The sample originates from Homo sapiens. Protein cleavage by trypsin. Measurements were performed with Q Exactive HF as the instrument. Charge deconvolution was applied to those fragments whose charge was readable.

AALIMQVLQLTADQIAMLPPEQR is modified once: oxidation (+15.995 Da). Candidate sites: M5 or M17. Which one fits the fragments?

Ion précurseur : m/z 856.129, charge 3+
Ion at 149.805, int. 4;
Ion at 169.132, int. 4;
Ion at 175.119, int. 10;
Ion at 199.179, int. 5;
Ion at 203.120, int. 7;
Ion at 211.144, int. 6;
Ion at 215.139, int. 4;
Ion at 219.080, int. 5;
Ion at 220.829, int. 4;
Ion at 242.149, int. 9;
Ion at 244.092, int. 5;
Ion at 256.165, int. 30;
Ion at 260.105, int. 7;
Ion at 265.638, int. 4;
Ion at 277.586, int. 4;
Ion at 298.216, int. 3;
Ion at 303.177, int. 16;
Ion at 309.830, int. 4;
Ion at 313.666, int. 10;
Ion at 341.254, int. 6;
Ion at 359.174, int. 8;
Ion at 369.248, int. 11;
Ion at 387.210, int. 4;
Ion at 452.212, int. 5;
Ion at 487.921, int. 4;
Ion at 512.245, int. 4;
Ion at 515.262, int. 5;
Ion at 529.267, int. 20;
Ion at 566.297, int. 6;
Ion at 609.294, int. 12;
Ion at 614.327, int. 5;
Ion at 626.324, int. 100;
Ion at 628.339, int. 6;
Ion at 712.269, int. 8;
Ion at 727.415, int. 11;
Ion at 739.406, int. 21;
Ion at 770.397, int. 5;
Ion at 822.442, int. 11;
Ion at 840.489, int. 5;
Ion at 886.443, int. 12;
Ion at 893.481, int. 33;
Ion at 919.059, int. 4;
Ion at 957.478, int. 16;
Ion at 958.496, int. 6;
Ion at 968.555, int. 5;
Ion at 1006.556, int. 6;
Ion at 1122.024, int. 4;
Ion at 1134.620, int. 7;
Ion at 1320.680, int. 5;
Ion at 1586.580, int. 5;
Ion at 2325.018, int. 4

M17 accounts for b7 at 727.415, y7 at 886.443 and y8 at 957.478, which M5 cannot do. The location is M17: AALIMQVLQLTADQIAM[+15.9949]LPPEQR.

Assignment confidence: 99%
Ions assigned: y1 +R 175.12, y2 +Q 303.18, y4 +PE 529.27, y5 +P 626.32, y5++ 313.67, y6 +L 739.41, y7 +M[+15.9949] 886.44, y8 +A 957.48, b3 +AAL 256.17, b4 +I 369.25, b7 +MQV 727.42, b9 +LQ 968.56, y4-NH3 512.25, y5-NH3 609.29, y7-CH4SO 822.44, y8-CH4SO 893.48, y10-CH4SO 1134.62, y12-CH4SO 1320.68, a4 341.25, internal LP 211.14, internal LT 215.14, internal AM[+15.9949] 219.08, internal LQ 242.15, internal DQ 244.09, internal MQ 260.11, internal MQV 359.17, internal PPEQ 452.21